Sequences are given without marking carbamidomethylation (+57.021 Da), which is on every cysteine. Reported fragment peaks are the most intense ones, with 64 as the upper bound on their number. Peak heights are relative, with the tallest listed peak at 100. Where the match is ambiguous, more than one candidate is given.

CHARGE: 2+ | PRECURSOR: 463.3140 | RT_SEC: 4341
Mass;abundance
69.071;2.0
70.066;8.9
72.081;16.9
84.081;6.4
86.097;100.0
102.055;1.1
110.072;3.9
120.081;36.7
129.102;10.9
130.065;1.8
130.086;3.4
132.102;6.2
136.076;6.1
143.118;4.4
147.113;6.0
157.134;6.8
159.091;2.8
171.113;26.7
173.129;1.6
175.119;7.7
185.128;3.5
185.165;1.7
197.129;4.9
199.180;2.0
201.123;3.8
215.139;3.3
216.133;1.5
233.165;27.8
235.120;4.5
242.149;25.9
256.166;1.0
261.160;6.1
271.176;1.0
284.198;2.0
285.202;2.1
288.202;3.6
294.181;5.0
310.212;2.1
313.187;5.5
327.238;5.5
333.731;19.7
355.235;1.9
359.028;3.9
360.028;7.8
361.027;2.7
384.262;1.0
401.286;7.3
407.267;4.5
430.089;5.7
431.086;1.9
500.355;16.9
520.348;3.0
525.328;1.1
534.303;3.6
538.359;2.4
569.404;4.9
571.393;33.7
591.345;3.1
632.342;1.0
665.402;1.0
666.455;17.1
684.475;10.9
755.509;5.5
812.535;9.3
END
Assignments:
72.081,immonium V
86.097,immonium L/I
143.118,a2
157.134,int(AL-CO)
171.113,b2
175.119,y1
185.128,int(AL)
242.149,b3
256.166,int(ALA)
271.176,y2-NH3
284.198,int(LAV)
288.202,y2
313.187,int(GALA)
327.238,a4
355.235,b4
384.262,y3-NH3
401.286,y3
500.355,y4
571.393,y5
684.475,y6
755.509,y7
812.535,y8
Peptide call: LGALAVLIR (99%)
PTMs: none
Chemical formula: C43H80N12O10
Theoretical neutral mass: 924.6120 Da
Precursor error: +1.5 ppm
Neutral mass: 924.613 Da

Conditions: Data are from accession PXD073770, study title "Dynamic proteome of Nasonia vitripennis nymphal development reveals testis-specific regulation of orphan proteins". The material is from Nasonia vitripennis. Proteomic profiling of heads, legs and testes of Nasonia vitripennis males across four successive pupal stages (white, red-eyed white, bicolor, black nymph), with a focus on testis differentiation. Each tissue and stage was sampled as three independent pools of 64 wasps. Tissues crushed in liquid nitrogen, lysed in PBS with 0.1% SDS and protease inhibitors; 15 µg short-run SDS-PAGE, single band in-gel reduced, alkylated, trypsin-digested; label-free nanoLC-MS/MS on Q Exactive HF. The digest was prepared with trypsin. Spectra were acquired on Q Exactive HF.